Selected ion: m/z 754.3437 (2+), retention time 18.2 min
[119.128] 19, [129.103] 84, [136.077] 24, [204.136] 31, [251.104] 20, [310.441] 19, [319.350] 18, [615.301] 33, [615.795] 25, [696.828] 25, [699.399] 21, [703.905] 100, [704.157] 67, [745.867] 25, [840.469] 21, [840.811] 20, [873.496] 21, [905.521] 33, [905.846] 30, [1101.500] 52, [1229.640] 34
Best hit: DYKGESYGAAFDGK (90%)
Formula: C67H94N16O24; Explained intensity: 37%; Cleavages seen: 4 of 13; Precursor neutral mass: 1506.673 Da
Fragment annotation:
m/z 129.103: y1-H2O
m/z 136.077: immonium Y
m/z 204.136: y2
m/z 251.104: a2
m/z 615.301: y12²⁺
m/z 696.828: y13²⁺
m/z 1101.500: y11

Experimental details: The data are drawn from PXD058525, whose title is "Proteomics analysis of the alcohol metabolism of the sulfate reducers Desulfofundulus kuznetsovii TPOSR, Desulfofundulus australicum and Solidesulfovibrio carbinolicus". Mid-exponential cells pelleted, sonicated, reduced (DTT), urea-denatured, acrylamide-alkylated, protein aggregation capture on magnetic beads, on-bead trypsin digestion, C8 cleanup; label-free nLC-MS/MS on Orbitrap Exploris 480. The sample: material: cells; genotype: wild type; treatment: electron donor: ethanol; dose: 20 mM; medium: sulfate basal medium with cobalt and vitamin B12; time: mid-exponential phase. Protein cleavage by trypsin. MS/MS on Orbitrap Exploris 480, fragmentation by HCD.